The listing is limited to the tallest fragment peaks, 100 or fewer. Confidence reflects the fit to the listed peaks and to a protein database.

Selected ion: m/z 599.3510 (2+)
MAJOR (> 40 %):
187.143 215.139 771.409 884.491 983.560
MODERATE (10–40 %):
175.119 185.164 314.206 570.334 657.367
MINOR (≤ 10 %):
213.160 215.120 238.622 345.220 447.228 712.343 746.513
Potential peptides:
1. TLVINSPQGLR (prob. 99%)
Modifications: none
Chemical formula: C52H92N16O16
Monoisotopic mass: 1196.6877 Da
Precursor mass error: -0.2 ppm
Backbone bonds with an ion: 7 of 10
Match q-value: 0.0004
Neutral mass: 1196.687 Da
Order taken from the database: T1-L2, P7-Q8, G9-L10
Ions assigned: 175.119: y1, 185.164: LV-CO internal, 187.143: a2, 213.160: LV internal, 215.139: b2, 314.206: b3, 345.220: y3, 570.334: y5, 657.367: y6, 771.409: y7, 884.491: y8, 983.560: y9

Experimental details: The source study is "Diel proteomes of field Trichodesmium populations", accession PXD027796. Hand-picked colonies rinsed in filtered seawater, collected on 0.2 µm filters and flash frozen; SDS protein extraction, tube-gel trypsin digestion; 4 h C18 nanoLC gradient on a Q Exactive HF, MS1 m/z 380-1280, data-dependent acquisition. The sample: organism: Trichodesmium; material: colonies of mixed morphology; setting: open ocean surface, subtropical Atlantic; extract: SDS protein extract, tryptic digest. The protease used was trypsin. MS used: Q Exactive HF.